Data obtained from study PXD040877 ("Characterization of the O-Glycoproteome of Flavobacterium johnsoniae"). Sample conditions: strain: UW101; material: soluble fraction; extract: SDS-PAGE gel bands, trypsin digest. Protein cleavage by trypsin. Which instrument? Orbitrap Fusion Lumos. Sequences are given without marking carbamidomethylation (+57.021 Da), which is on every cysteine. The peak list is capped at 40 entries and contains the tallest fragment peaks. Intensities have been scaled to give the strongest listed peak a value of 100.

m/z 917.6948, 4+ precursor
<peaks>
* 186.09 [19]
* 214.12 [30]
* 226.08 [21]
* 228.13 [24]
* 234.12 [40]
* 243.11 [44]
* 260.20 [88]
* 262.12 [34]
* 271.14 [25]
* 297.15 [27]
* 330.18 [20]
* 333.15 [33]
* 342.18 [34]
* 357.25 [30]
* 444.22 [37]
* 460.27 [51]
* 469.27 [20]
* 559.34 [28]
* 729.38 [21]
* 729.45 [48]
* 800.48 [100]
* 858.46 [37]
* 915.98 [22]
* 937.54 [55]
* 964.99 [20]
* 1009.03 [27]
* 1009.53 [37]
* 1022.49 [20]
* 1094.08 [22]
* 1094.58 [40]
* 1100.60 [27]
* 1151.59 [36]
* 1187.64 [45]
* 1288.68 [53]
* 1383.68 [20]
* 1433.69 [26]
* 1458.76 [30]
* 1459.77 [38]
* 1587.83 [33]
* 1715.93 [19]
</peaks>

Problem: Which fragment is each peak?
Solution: 186.09 internal AN; 214.12 internal VN; 228.13 b3; 234.12 internal NF-CO; 243.11 internal NQ; 260.20 y2; 262.12 internal NF; 271.14 internal GVN; 333.15 internal NFA; 342.18 b4; 460.27 y4; 469.27 y9++; 559.34 y5; 729.45 y7; 800.48 y8; 858.46 y16++; 915.98 y17++; 937.54 y9; 1009.03 y19++; 1009.53 y19++ isotope; 1094.08 y21++; 1094.58 y21++ isotope; 1100.60 y10; 1151.59 y22++; 1187.64 y11; 1288.68 y12; 1433.69 y28++; 1587.83 y15; 1715.93 y16

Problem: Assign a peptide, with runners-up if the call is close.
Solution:
1. AGVNFANQTGGSDFN[Deamidated]GISVDKEGITSYHAGLVAELK: 0.90

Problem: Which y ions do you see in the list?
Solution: y2, y4, y5, y7, y8, y9, y10, y11, y12, y15, y16, y17, y19, y21, y22 and y28.

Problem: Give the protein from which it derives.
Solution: Outer membrane protein beta-barrel domain-containing protein (Fjoh_0127, A5FNR2), residues 29 to 64.

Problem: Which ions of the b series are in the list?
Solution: b3 and b4.